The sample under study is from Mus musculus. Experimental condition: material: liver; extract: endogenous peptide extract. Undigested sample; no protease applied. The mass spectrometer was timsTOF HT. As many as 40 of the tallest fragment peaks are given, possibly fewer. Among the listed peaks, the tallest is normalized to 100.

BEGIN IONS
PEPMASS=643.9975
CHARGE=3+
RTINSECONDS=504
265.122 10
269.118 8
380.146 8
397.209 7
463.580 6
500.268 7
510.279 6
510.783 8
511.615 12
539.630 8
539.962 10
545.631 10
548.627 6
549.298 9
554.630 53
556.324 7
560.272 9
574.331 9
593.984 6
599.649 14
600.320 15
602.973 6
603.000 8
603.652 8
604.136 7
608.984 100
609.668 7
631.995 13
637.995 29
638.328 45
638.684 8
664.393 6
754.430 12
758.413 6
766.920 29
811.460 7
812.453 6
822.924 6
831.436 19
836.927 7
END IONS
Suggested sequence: EKLRHFHAKFTHEYS [0.99]
Chemical formula: C89H128N26O23
Theoretical neutral mass: 1928.9646 Da
Cleavages seen: 7 of 14
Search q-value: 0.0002
Species: Mus musculus
Residues whose order the peaks leave open: E1-K2, L3-H5, H7-A8, F10-H12, Y14-S15
Fragment assignments:
269.12,y2
380.15,y3-H2O
510.28,b8++
560.27,y9++
574.33,b9++
638.00,precursor-H2O+++
638.33,precursor-NH3+++
664.39,b5
758.41,b12-NH3++
766.92,b12++
811.46,b6
822.92,b13-NH3++
831.44,b13++
836.93,y13++